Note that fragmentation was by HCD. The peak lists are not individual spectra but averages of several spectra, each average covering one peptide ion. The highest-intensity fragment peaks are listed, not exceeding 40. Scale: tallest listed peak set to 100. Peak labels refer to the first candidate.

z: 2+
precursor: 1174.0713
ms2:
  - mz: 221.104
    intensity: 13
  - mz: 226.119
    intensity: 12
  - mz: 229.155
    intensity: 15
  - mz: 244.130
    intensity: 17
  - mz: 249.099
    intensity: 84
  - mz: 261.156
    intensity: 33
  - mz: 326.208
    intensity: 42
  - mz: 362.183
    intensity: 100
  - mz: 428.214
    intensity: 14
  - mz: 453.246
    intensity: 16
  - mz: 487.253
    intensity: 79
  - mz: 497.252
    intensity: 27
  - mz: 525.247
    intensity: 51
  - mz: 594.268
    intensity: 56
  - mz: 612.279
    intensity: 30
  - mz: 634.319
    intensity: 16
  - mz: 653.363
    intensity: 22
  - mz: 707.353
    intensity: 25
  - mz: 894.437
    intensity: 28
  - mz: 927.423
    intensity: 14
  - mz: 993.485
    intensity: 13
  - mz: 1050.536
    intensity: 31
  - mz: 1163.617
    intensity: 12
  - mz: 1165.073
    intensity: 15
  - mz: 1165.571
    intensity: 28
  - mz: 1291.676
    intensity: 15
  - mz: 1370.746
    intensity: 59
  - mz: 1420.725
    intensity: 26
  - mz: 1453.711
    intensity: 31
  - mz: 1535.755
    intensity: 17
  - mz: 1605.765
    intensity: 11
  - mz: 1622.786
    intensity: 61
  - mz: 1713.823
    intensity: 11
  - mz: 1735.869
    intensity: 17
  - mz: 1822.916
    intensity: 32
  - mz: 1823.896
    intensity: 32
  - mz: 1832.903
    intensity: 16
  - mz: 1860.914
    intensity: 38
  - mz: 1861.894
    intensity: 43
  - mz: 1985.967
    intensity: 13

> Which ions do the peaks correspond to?
362.18,b3
249.10,b2
487.25,y4
1622.79,y13
594.27,b5-18
525.25,b4
261.16,y2
1823.90,y15 isotope
1822.92,y15
1050.54,y8
1453.71,b12
612.28,b5
894.44,y7
1165.57,precursor-17^2
497.25,a4
1420.73,y11
707.35,b6-18
1735.87,y14
1535.76,y12
244.13,y2-17
634.32,y5
1165.07,precursor-18^2
1291.68,y10
927.42,b8
221.10,a2
1985.97,y16
993.49,y16^2
1163.62,y9
1605.77,y13-17
1713.82,b14

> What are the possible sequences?
Q[-17.0265]HLYSISDEQLRPYFPENK, high, 99%

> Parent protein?
Oligopeptidase A (prlC, P27298), residues 343 to 361.

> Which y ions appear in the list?
y2, y4, y5, y7, y8, y9, y10, y11, y12, y13, y14, y15 and y16.

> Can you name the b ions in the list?
b2, b3, b4, b5, b8, b12 and b14.

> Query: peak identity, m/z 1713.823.
For m/z 1713.823, the assignment is b14: the first 14 residues (QHLYSISDEQLRPY), charge 1+.